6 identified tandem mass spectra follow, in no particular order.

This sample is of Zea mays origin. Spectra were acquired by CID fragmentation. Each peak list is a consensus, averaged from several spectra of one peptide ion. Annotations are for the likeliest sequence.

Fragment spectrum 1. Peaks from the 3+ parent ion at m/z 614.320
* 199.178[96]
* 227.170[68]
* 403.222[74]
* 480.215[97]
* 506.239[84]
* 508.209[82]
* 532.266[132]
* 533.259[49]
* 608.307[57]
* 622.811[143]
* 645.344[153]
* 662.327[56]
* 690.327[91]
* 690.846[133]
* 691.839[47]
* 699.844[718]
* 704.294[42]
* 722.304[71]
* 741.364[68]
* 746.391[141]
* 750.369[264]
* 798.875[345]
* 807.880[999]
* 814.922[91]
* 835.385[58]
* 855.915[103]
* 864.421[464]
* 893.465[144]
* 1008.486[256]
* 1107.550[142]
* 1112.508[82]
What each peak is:
a2 199.178
b2 227.170
y3 403.222
y4 532.266
precursor-H2O^3 608.307
y10^2 622.811
y5 645.344
y12-H2O^2 690.846
y12^2 699.844
y13-H2O^2 741.364
y6 746.391
y13^2 750.369
y14-H2O^2 798.875
y14^2 807.880
y15-NH3^2 855.915
y15^2 864.421
y7 893.465
y8 1008.486
y9 1107.550
Proposed peptide: IIDTPGHVDFTLEVER, probability 99%
Explained intensity: 84%
Residues the ladder does not order: P5-G6, V14-R16

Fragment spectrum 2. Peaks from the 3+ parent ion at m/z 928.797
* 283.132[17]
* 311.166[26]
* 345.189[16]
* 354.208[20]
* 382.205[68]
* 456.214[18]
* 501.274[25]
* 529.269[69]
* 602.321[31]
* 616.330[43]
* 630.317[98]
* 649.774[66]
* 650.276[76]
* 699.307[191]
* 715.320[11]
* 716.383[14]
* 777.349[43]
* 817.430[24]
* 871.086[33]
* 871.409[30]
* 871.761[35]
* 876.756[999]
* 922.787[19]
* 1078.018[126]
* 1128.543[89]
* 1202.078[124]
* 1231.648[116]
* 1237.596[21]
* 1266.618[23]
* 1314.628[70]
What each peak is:
b4 311.166
a5 354.208
b5 382.205
a6 501.274
b6 529.269
a7 602.321
y11^2 616.330
b7 630.317
y6 716.383
b15^2 777.349
y7 817.430
y24^3 876.756
precursor-H2O^3 922.787
y19^2 1078.018
y20^2 1128.543
y21^2 1202.078
y11 1231.648
y22^2 1237.596
y24^2 1314.628
Proposed peptide: GVPGAFTPTC[Carbamidomethyl]SNQHVPGFITQAEQLK, probability 90%
Explained intensity: 80%
Residues the ladder does not order: G1-V2, P3-G4, P8-V15, P16-I19, Q21-K26

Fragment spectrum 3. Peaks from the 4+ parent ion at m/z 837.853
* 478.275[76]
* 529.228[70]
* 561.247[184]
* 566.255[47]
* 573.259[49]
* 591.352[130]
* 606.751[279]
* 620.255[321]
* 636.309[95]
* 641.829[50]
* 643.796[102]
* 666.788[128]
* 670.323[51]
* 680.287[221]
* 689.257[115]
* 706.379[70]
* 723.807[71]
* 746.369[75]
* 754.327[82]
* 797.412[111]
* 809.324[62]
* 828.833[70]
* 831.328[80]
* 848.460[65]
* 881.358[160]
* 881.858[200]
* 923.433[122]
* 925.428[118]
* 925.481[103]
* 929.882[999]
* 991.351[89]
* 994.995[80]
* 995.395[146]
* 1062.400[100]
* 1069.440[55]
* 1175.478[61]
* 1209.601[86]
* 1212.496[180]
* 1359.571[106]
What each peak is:
b5 478.275
y4 529.228
b6 591.352
b11^2 606.751
y19^3 620.255
b12^2 680.287
y5 689.257
b7 706.379
y16^2 809.324
b15-H2O^2 828.833
y7 831.328
y18^2 881.358
y18^2 M+1 881.858
b9 923.433
y19^2 929.882
y8 991.351
y20^2 995.395
y9 1062.400
y10 1175.478
b11 1212.496
b12 1359.571
Proposed peptide: LGAHVLDGC[Carbamidomethyl]C[Carbamidomethyl]EFMPSGGDGAAALAC[Carbamidomethyl]AAC[Carbamidomethyl]GC[Carbamidomethyl]HR, probability 90%
Explained intensity: 70%
Residues the ladder does not order: L1-V5, G8-C9, C10-E11, S15-G16, G17-A22, G29-R32

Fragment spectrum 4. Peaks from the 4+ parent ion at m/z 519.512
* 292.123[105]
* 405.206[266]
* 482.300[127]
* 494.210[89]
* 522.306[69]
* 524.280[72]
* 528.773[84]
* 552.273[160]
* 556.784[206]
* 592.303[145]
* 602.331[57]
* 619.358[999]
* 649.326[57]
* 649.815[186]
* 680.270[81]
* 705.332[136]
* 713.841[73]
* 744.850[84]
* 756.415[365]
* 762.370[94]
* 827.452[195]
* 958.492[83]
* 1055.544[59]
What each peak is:
internal-YQ 292.123
b3 405.206
y4 522.306
a4 524.280
b4 552.273
y10^2 556.784
y11^2 592.303
y5-NH3 602.331
y5 619.358
b5 649.326
y12^2 649.815
y13-NH3^2 705.332
y13^2 713.841
y6 756.415
y14^2 762.370
y7 827.452
y8 958.492
y9 1055.544
Proposed peptide: IYQFPQDAGPMAHPIRPH, probability 99%
Explained intensity: 88%
Residues the ladder does not order: I1-Q3, I15-H18

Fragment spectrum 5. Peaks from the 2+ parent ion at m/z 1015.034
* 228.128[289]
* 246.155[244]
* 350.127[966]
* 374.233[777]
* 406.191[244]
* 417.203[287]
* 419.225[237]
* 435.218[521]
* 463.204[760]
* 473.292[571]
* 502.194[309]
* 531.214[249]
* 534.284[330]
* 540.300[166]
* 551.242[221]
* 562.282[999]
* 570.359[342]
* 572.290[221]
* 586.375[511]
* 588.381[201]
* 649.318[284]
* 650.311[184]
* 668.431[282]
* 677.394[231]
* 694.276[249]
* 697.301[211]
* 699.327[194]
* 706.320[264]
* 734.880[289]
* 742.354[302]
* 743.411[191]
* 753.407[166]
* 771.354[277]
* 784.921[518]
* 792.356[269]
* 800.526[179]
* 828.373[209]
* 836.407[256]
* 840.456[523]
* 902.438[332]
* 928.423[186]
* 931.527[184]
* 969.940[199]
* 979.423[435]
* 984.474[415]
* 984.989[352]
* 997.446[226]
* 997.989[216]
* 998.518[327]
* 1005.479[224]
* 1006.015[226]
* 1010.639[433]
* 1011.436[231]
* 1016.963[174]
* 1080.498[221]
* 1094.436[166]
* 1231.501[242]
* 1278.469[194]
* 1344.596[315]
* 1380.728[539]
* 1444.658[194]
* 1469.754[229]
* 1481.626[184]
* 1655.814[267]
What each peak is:
internal-NL 228.128
b3 350.127
y3 374.233
internal-YEL 406.191
a4 435.218
b4 463.204
y4 473.292
a5 534.284
b5 562.282
y5 586.375
b6 649.318
b6 M+1 650.311
y6-NH3 668.431
b7 706.320
b16^2 828.373
y16^2 840.456
b10 979.423
precursor-H2O^2 1006.015
b11 1094.436
b12 1231.501
b13 1344.596
y13 1380.728
b16 1655.814
Proposed peptide: GYELVSGGTDN[Deamidated]HLVLVNLK, probability 99%
Explained intensity: 49%
Residues the ladder does not order: G1-E3, G8-D10, N17-K19

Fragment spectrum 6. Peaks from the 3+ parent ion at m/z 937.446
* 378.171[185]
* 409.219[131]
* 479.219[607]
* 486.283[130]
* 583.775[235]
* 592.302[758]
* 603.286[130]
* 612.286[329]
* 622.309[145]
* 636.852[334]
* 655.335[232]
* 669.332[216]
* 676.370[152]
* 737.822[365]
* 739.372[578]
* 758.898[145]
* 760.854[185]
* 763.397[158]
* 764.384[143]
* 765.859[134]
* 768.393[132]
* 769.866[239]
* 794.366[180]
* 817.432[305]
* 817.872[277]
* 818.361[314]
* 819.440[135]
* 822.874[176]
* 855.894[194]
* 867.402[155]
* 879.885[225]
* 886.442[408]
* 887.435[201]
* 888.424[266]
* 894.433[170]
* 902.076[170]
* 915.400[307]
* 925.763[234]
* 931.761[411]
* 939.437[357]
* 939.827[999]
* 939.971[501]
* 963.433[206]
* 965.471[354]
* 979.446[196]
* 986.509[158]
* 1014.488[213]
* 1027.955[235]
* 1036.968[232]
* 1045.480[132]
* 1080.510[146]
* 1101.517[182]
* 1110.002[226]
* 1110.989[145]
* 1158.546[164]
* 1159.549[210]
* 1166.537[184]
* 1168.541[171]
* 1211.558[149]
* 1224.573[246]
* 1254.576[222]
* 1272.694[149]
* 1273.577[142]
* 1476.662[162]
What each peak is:
y3 378.171
y4 479.219
b12^2 583.775
y5 592.302
b13-H2O^2 603.286
b13^2 612.286
b7 676.370
y13^2 737.822
y6 739.372
b16-NH3^2 760.854
b8 763.397
y14^2 794.366
b17-H2O^2 817.872
b17-NH3^2 818.361
y15^2 822.874
y7 886.442
y7 M+1 887.435
b9 894.433
precursor-NH3^3 931.761
b10 965.471
y8 1014.488
b21-NH3^2 1027.955
y9 1101.517
b22^2 1110.002
y10 1158.546
y10 M+1 1159.549
b12 1166.537
y11 1273.577
Proposed peptide: HTGPGLLSMANSGINSN[Deamidated]GSQFFITC[Carbamidomethyl]AK, probability 90%; alternatively HTGPGLLSMANSGIN[Deamidated]SNGSQFFITC[Carbamidomethyl]AK, probability 5%
These differ only in where the modification sits.
Explained intensity: 49%
Residues the ladder does not order: H1-L7, N11-S12, N15-S16, C25-K27